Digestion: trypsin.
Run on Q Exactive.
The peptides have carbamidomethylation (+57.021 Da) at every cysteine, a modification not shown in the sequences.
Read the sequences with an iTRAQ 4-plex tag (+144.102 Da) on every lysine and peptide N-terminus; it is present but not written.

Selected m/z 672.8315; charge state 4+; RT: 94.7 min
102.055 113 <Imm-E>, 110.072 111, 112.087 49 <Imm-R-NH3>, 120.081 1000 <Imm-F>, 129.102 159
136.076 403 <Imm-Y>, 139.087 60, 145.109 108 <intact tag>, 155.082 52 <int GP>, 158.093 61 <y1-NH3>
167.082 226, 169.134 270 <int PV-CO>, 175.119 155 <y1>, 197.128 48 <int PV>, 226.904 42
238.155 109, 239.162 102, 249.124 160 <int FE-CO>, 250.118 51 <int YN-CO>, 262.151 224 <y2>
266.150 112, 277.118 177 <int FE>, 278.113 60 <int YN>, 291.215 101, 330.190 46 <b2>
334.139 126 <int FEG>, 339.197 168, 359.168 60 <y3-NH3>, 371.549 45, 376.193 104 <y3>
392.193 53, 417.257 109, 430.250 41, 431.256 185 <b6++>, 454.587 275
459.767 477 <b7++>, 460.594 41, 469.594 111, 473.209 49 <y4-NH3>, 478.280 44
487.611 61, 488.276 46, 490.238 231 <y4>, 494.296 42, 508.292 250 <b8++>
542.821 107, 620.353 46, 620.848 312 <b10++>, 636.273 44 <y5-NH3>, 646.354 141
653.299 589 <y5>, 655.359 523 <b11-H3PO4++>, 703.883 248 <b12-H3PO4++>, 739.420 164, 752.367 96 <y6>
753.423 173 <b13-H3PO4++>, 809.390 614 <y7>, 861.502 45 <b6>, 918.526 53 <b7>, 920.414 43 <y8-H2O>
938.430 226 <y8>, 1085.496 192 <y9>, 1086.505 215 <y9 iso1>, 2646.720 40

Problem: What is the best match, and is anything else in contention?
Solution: GQTTGKGPPQS(+79.97)PVFEGVYNNSR, firm

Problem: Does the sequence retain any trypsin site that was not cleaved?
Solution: After K6; 1 in total.

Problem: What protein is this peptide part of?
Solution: Ataxin-2-like protein (Atxn2l, Q7TQH0), residues 99 to 120.

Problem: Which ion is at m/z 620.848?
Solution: At m/z 620.848: b10++, corresponding to the first 10 residues (GQTTGKGPPQ), charge 2+.

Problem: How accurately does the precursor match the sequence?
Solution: The calculated m/z equals 672.8310; accordingly, the error equals +0.8 ppm.